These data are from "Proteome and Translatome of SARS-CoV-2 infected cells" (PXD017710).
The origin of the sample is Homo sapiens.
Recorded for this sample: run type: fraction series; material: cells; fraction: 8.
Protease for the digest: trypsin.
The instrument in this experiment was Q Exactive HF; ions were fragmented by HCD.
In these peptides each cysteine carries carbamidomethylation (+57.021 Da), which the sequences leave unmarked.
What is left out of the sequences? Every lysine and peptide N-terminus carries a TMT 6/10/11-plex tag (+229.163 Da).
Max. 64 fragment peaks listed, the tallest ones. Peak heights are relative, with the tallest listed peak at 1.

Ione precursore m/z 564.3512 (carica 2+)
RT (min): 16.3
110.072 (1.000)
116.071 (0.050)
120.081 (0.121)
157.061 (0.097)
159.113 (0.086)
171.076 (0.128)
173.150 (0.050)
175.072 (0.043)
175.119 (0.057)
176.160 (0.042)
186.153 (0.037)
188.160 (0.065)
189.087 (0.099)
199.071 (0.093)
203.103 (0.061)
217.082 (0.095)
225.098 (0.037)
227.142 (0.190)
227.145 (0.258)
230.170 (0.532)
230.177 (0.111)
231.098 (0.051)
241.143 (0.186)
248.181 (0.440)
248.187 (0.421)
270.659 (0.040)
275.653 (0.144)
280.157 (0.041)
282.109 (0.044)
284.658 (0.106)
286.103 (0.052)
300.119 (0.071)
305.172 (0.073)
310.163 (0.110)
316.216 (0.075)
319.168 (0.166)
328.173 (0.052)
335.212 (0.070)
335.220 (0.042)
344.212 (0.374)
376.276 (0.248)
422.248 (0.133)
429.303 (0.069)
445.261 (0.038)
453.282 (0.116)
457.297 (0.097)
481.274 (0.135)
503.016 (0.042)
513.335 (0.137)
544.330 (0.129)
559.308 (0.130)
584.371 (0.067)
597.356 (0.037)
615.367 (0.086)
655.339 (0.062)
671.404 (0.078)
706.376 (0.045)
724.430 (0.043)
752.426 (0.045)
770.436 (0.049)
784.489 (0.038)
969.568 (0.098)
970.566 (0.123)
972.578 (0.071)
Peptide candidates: {"GGTVAHK": "very likely"}
Mods: only the fixed ones; Calculated monoisotopic mass: 1126.6864 Da; Bonds covered: 5 of 6; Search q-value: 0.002; From protein: Splicing factor 45 (RBM17, Q96I25); Location: 235-241; Precursor neutral mass: 1126.688 Da; Specificity: one end was not made by the enzyme
Ion assignments: 110.072 [imm H]; 230.170 [intact tag]; 344.212 [b2]; 376.276 [y1]; 513.335 [y2]; 544.330 [b4]; 615.367 [b5]; 316.216 [a2]; 584.371 [y3]; 752.426 [b6]; 724.430 [a6]; 784.489 [y5]; 445.261 [b3]; 597.356 [b5-H2O]